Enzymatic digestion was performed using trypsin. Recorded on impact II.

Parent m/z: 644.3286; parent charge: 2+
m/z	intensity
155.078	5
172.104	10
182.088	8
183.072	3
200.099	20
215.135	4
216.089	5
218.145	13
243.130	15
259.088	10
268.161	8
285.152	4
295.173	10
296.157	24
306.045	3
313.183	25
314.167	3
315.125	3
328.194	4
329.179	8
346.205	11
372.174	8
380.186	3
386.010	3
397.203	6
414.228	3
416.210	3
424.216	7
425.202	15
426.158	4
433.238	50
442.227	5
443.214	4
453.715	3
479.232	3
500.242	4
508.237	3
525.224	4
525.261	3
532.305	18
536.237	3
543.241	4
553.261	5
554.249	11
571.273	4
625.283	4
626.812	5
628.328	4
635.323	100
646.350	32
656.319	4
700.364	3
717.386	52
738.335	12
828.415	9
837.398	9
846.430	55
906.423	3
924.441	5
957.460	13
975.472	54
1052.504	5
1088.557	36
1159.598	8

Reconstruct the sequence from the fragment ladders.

Precursor m/z 644.3286 at 2+ works out to 1286.643 Da neutral mass.

y ladder as read from the C-terminus, with water plus a proton (19.018) as the base:
y(n) 346.205: +327.187 = residues left unassigned
y(n) 433.238: +87.033 = S
y(n) 532.305: +99.067 = V
y(n) 646.350: +114.045 = N
y(n) 717.386: +71.036 = A
y(n) 846.430: +129.044 = E
y(n) 975.472: +129.042 = E
y(n) 1088.557: +113.085 = L/I
y(n) 1159.598: +71.041 = A
MH+ - last y ion: 128.05 = Q

The b ions, taken from the N-terminus, build up from a proton (1.007):
b(n) 313.183: +312.176 = residues left unassigned
b(n) 442.227: +129.044 = E
b(n) 571.273: +129.046 = E

Putting the steps together: QALEEANVS(327.187 Da). This is not a full sequence. Leu and Ile weigh the same, so both are written L.

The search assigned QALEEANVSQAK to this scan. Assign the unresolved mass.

327.187 Da is QAK, whose residues add up to 327.191.
Peptide mass: 1286.647 Da (calculated).

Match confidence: 99%
Ions assigned: 346.205 is y3, 433.238 is y4, 532.305 is y5, 646.350 is y6, 717.386 is y7, 846.430 is y8, 975.472 is y9, 1088.557 is y10, 1159.598 is y11, 313.183 is b3, 442.227 is b4, 571.273 is b5, 328.194 is y3-H2O, 329.179 is y3-NH3, 416.210 is y4-NH3, 700.364 is y7-NH3, 828.415 is y8-H2O, 957.460 is y9-H2O, 479.232 is y9-H2O++, 295.173 is b3-H2O, 296.157 is b3-NH3, 424.216 is b4-H2O, 425.202 is b4-NH3, 553.261 is b5-H2O, 554.249 is b5-NH3, 625.283 is b6-NH3, 738.335 is b7-H2O, 837.398 is b8-H2O, 924.441 is b9-H2O, 1052.504 is b10-H2O, 635.323 is p-H2O++, 285.152 is int. ANV, 314.167 is int. ALE, 372.174 is int. LEE, 443.214 is int. ALEE